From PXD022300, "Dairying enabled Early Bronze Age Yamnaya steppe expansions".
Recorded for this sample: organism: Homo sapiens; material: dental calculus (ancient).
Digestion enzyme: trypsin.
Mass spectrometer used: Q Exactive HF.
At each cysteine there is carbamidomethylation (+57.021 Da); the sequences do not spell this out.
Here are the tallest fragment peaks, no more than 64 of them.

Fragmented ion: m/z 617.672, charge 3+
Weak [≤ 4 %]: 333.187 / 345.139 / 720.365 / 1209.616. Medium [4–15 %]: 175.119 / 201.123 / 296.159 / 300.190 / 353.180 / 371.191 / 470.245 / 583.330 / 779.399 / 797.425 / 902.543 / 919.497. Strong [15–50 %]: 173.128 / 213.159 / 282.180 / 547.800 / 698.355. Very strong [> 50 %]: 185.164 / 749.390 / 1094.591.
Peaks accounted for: 173.128 -> SI-CO internal; 175.119 -> y1; 185.164 -> a2; 201.123 -> SI internal; 213.159 -> b2; 282.180 -> b3-H2O; 300.190 -> b3; 333.187 -> y3; 345.139 -> GTAD internal; 470.245 -> y4; 547.800 -> y10++; 583.330 -> y5; 698.355 -> y6; 797.425 -> y7; 1094.591 -> y10; 1209.616 -> y11
Likeliest peptide: IVSIGTADPSLVDIHGTR
Estimated confidence: 99%
Elemental formula: C80H135N23O27; Share of listed intensity explained: 67%; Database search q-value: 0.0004; Neutral mass: 1849.994 Da; Stretches of unproven order: I1-V2, I4-A7, P9-L11, G16-T17